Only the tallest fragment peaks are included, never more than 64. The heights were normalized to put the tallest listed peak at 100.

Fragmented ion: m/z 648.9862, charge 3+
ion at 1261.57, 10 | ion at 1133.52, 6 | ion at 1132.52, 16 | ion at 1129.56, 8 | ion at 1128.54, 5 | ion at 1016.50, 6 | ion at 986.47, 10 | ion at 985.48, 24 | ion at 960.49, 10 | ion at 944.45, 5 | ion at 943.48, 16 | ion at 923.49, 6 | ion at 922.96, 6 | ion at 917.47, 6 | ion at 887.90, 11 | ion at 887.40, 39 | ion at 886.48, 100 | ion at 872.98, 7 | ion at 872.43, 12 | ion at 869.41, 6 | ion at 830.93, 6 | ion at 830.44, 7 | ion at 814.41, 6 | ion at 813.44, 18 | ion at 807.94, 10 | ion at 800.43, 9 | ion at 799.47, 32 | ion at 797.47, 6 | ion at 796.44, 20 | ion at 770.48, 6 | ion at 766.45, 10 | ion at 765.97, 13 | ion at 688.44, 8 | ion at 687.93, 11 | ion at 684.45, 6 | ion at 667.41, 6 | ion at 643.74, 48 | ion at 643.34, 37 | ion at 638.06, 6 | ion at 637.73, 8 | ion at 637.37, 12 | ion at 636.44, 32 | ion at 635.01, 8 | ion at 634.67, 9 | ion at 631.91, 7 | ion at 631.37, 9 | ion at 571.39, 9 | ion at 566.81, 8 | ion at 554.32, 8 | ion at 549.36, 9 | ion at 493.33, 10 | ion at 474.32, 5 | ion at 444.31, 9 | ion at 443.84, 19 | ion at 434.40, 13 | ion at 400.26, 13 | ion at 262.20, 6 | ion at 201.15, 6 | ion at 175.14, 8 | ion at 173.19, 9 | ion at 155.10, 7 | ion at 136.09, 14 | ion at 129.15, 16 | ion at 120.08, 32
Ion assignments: y1 175.14; y3 434.40; y4 549.36; y5 636.44; y6 799.47; y6²⁺ 400.26; y7 886.48; y7²⁺ 443.84; y8 985.48; y8²⁺ 493.33; y9 1132.52; y9²⁺ 566.81; y10 1261.57; y10²⁺ 631.37; y11²⁺ 687.93; y13²⁺ 765.97; y14²⁺ 830.44; y15²⁺ 887.90; b5 571.39; b6 684.45; b7 813.44; b8 960.49; y7-NH3 869.41; b6-NH3 667.41; b7-NH3 796.44; b10-H2O 1128.54; b5-NH3 or y14³⁺ 554.32; precursor-H2O³⁺ 643.34; imm F 120.08; imm Y 136.09; y5+i 637.37; b7-NH3+i 797.47; y6+i 800.43; b7+i 814.41; y7+i 887.40; y8+i 986.47; y9+i 1133.52
Matches:
#1 (+43.01)-KNEGVIEFVSYSDMKR, 80%
Observed mass: 1943.937 Da

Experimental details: The sample was taken from Homo sapiens. The digest was prepared with trypsin. The peptide ions were fragmented by HCD; the mass spectrometer was Orbitrap Fusion Lumos. Fragment m/z values are accurate only to about 0.5.